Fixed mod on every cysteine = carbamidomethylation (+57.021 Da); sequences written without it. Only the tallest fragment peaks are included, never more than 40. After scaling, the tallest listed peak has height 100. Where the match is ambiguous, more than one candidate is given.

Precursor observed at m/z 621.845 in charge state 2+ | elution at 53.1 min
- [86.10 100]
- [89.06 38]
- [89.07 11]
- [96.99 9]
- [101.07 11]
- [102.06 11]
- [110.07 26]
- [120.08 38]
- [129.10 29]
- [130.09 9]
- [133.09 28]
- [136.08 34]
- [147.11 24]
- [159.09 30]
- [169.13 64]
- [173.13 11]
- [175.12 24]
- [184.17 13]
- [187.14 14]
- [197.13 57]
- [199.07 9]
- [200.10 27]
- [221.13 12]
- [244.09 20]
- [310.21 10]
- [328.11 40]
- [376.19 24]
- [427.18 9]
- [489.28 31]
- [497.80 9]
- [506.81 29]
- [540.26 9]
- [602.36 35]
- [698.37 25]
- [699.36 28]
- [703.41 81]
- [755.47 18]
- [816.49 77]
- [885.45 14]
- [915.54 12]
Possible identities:
1. DDPVLTLLSNR	probable, 90%
Monoisotopic mass: 1241.6616 Da | Explained intensity: 54% | Backbone bonds with an ion: 8 of 10 | Organism: Mus musculus | Stretches of unproven order: S9-N10
Fragment ions:
| m/z | ion |
|---|---|
| 175.12 | y1 |
| 376.19 | y3 |
| 489.28 | y4 |
| 602.36 | y5 |
| 703.41 | y6 |
| 816.49 | y7 |
| 506.81 | y9++ |
| 328.11 | b3 |
| 427.18 | b4 |
| 540.26 | b5 |
| 497.80 | y9-H2O++ |
| 169.13 | int(PV-CO) |
| 197.13 | int(PV) |
| 310.21 | int(PVL) |
| 86.10 | L/I immonium |

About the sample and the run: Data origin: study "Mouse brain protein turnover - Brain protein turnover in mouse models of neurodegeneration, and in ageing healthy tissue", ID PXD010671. Biological source: Mus musculus. Sample details: medium: heavy lysine (13C6-lysine) diet. Peptides were produced with trypsin as the protease. The instrument in this experiment was Q Exactive; ions were fragmented by HCD.